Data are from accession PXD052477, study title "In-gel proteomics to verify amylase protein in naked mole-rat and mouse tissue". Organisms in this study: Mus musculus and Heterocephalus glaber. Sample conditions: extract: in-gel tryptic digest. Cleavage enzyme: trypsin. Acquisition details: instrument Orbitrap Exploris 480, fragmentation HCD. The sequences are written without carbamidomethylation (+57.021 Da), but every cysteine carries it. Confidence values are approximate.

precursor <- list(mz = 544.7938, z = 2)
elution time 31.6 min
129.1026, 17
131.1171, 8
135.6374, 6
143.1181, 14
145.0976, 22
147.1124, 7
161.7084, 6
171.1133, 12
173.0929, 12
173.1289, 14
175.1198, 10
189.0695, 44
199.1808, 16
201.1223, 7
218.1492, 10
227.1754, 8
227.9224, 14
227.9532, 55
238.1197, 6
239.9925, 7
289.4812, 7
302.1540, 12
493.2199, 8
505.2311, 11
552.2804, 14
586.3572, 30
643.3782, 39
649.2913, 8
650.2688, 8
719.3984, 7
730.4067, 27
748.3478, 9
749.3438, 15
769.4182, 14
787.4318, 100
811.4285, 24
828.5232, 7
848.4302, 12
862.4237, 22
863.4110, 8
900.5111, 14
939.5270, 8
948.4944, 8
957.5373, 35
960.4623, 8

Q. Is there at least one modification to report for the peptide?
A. Modifications to report: none.

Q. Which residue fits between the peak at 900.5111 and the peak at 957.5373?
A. The spacing comes out at 57.0262. That corresponds to glycine (G), residue mass 57.0215.

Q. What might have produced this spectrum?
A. MGLGSGPGTLAK 99%

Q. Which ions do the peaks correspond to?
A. 147.1124 y1 | 218.1492 y2 | 586.3572 y6 | 643.3782 y7 | 730.4067 y8 | 787.4318 y9 | 900.5111 y10 | 957.5373 y11 | 189.0695 b2 | 302.1540 b3 | 129.1026 y1-H2O | 201.1223 y2-NH3 | 769.4182 y9-H2O | 939.5270 y11-H2O | 143.1181 internal GL-CO | 171.1133 internal GL

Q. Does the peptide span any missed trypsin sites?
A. The peptide contains none.

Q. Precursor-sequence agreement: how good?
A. Calc. m/z 544.7921, error +3.2 ppm.

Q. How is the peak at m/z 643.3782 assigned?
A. m/z 643.3782 represents y7, namely the last 7 residues (GPGTLAK), charge 1+.